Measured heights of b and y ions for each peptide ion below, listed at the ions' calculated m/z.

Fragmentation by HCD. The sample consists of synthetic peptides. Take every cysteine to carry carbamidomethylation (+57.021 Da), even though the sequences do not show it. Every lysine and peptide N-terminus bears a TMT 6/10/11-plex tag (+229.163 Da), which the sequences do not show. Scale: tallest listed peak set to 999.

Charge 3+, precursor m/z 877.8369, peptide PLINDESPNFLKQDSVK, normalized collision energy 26
562.376 500 y3
782.461 500 b5
925.525 999 y12(2+)
1035.567 999 b14(2+)

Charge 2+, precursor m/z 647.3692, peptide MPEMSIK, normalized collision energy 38
361.211 999 b1
376.276 539 y1
458.263 40 b2
467.267 50 y6(2+)
489.360 170 y2
576.392 250 y3
587.306 140 b3
707.432 260 y4
718.347 80 b4
805.379 110 b5
836.475 90 y5
918.463 50 b6
933.528 909 y6

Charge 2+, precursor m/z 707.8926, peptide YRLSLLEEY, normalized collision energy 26
182.081 110 y1
311.124 50 y2
431.771 60 b5(2+)
488.313 70 b6(2+)
552.834 390 b7(2+)
617.356 999 b8(2+)
862.535 60 b5
975.619 110 b6
1104.661 170 b7
1233.704 120 b8

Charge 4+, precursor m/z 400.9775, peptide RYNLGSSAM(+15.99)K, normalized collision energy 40
275.171 60 b2(2+)
332.192 460 b3(2+)
376.276 999 y1
388.734 140 b4(2+)
417.245 310 b5(2+)
460.761 270 b6(2+)
469.763 20 y7(2+)
504.277 400 b7(2+)
523.311 100 y2
539.796 50 b8(2+)
825.434 30 y6
833.483 30 b5
920.515 20 b6
1007.547 20 b7

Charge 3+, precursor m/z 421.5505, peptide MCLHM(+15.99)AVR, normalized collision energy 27
175.119 999 y1
274.187 71 y2
315.163 238 y5(2+)
345.224 369 y3
361.211 95 b1
371.705 59 y6(2+)
386.196 749 b4(2+)
459.714 190 b5(2+)
492.260 392 y4
495.232 107 b6(2+)
521.241 511 b2
544.766 71 b7(2+)
629.319 119 y5
634.325 678 b3

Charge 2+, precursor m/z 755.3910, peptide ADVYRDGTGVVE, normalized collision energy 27
148.060 40 y1
247.129 130 y2
301.207 80 b1
416.234 410 b2
475.251 430 b6(2+)
503.761 40 b7(2+)
515.303 60 b3
554.285 30 b8(2+)
561.288 40 y6
582.796 100 b9(2+)
632.330 549 b10(2+)
678.366 40 b4
681.864 999 b11(2+)
832.416 30 y8
949.494 80 b6
995.479 90 y9
1094.548 490 y10
1164.585 40 b9
1209.575 170 y11
1263.653 130 b10

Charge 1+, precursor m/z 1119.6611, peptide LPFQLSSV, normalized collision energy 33
205.118 20 y2
292.150 10 y3
343.254 999 b1
440.307 80 b2
533.293 30 y5
587.375 170 b3
715.434 400 b4
777.414 170 y7
828.518 200 b5
915.550 110 b6
1002.582 50 b7

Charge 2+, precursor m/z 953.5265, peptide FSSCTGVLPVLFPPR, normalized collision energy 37
175.119 280 y1
272.172 110 y2
369.224 809 y3
377.239 649 b1
464.271 360 b2
516.293 250 y4
551.303 210 b3
629.377 130 y5
711.333 210 b4
728.445 30 y6
812.381 160 b5
825.498 549 y7
869.402 569 b6
938.582 260 y8
968.471 969 b7
1081.555 999 b8
1094.672 270 y10
1195.720 210 y11
1277.676 190 b10
1355.750 160 y12
1390.760 150 b11
1442.782 220 y13
1529.814 410 y14
1537.829 110 b12

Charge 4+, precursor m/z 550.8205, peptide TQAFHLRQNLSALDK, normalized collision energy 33
302.697 58 y3(2+)
376.276 557 y1
407.724 58 b5(2+)
442.581 384 b9(3+)
459.276 19 b2
480.275 250 b10(3+)
491.303 999 y2
509.286 346 b11(3+)
530.314 154 b3
532.965 96 b12(3+)
542.317 58 b7(2+)
604.387 384 y3
606.346 38 b8(2+)
609.002 38 b14(3+)
637.375 38 y9(2+)
663.367 461 b9(2+)
675.424 230 y4
677.382 77 b4
693.917 77 y10(2+)
719.909 173 b10(2+)
762.456 192 y5
763.425 365 b11(2+)
798.944 346 b12(2+)

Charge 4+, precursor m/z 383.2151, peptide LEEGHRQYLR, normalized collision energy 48
175.119 829 y1
288.203 200 y2
291.500 20 y6(3+)
343.254 999 b1
368.217 90 y5(2+)
436.746 40 y6(2+)
451.266 140 y3
465.257 20 y7(2+)
472.297 380 b2
579.325 150 y4
601.339 50 b3
658.361 40 b4

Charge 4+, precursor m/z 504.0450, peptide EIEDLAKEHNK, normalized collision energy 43
314.192 110 y3(2+)
359.213 420 b1
371.898 20 y5(3+)
376.276 380 y1
472.297 340 b2
490.319 669 y2
557.343 140 y5(2+)
592.861 110 y6(2+)
601.339 220 b3
627.378 150 y3
629.376 290 b7(2+)
649.403 40 y7(2+)
693.898 180 b8(2+)
706.917 30 y8(2+)
716.366 999 b4
756.420 70 y4
762.427 20 b9(2+)
829.450 130 b5
900.488 60 b6